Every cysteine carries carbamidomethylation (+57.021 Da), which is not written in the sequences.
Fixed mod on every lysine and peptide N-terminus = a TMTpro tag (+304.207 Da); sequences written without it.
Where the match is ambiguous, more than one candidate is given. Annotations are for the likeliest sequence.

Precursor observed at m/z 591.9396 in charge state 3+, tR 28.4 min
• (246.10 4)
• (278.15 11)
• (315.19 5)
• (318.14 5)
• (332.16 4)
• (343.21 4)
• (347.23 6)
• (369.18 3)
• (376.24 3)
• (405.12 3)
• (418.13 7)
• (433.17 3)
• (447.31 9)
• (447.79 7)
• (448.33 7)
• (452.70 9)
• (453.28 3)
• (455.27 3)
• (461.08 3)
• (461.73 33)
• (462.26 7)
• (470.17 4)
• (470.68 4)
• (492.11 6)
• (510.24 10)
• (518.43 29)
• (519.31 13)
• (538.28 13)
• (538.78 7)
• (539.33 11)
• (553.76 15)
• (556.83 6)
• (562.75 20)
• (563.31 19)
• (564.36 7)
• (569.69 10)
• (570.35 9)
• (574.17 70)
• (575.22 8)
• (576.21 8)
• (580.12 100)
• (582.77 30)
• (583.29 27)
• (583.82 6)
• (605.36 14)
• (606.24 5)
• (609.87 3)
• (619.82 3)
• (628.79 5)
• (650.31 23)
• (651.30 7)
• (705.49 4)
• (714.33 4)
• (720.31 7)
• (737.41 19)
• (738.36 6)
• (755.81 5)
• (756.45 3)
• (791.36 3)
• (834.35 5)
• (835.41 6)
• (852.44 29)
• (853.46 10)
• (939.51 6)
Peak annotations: y2 = 246.10 | y3 = 347.23 | y5 = 563.31 | y6 = 650.31 | y7 = 737.41 | y7(2+) = 369.18 | y8 = 852.44 | y9 = 939.51 | y12(2+) = 628.79 | b1 = 376.24 | b2 = 447.31 | b3 = 518.43 | b4 = 605.36 | b6 = 835.41 | b7(2+) = 461.73 | b9(2+) = 562.75 | b12(2+) = 714.33 | b7-H2O(2+) = 452.70 | b8-H2O(2+) = 510.24 | b9-H2O(2+) = 553.76 | y5 M+1 = 564.36 | b4 M+1 = 606.24 | y6 M+1 = 651.30 | y7 M+1 = 738.36 | y8 M+1 = 853.46
Proposed sequence: AAASDDSDSSDTTAR - 0.99
PTMs: only the fixed ones
Molecular formula: C62[13C]7H113N19[15N]2O33
Precursor error: -0.9 ppm
Matched intensity: 41%
Bonds covered: 11 of 14
Taxon: Streptomyces formicae
Precursor neutral mass: 1772.797 Da

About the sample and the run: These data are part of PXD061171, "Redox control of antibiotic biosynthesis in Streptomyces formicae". This one is from Streptomyces formicae. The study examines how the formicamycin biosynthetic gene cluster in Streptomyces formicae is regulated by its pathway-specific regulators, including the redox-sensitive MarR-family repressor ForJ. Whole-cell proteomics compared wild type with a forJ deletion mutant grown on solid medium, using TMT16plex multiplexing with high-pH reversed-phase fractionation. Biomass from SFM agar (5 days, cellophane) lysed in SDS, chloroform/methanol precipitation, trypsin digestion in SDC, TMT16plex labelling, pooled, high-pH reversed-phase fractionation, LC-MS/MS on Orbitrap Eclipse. Sample details: material: whole-cell biomass; medium: SFM agar; time: 5 days growth. Proteins were digested with trypsin. Run on Orbitrap Eclipse, fragmented with CID. The fragment scans are low resolution (about ±0.5 m/z).